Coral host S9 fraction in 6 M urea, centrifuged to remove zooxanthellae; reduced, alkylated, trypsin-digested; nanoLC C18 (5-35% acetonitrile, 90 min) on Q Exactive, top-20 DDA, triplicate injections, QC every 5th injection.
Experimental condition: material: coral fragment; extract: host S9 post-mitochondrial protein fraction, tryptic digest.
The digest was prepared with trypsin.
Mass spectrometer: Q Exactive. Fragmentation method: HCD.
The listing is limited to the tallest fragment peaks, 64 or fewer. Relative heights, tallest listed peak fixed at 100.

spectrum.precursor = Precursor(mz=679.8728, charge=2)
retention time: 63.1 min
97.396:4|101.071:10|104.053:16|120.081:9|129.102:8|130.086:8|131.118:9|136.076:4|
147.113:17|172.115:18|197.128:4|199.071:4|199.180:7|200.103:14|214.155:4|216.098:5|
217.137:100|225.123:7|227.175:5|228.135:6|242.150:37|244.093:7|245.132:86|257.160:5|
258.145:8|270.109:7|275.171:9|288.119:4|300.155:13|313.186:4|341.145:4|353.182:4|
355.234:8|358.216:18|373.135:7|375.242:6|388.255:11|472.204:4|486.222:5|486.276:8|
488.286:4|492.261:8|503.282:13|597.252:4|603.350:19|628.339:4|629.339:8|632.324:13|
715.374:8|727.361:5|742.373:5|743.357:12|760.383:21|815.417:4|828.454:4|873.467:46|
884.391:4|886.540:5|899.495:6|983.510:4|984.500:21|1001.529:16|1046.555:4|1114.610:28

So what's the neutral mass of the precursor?
Subtract 1.00728 from the m/z and multiply the result by 2: 1357.731 Da.

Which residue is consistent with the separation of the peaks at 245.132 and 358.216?
The match is leucine or isoleucine (L/I): gap 113.084, residue mass 113.084.

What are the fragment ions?
101.071: imm. Q, 104.053: imm. M, 129.102: y1-H2O, 130.086: y1-NH3, 147.113: y1, 199.180: internal LL-CO, 214.155: internal LQ-CO, 217.137: a2, 227.175: internal LL, 242.150: internal LQ, 245.132: b2, 257.160: y2-H2O, 258.145: y2-NH3, 275.171: y2, 355.234: internal LLQ, 358.216: b3, 373.135: internal QED, 388.255: y3, 486.222: internal LQED, 486.276: b4, 492.261: y8-H2O(2+), 503.282: y4, 632.324: y5, 742.373: y6-H2O, 743.357: y6-NH3, 760.383: y6, 873.467: y7, 983.510: y8-H2O, 984.500: y8-NH3, 1001.529: y8, 1114.610: y9

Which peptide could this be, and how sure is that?
MLLQLQEDLQK
ID confidence: 99%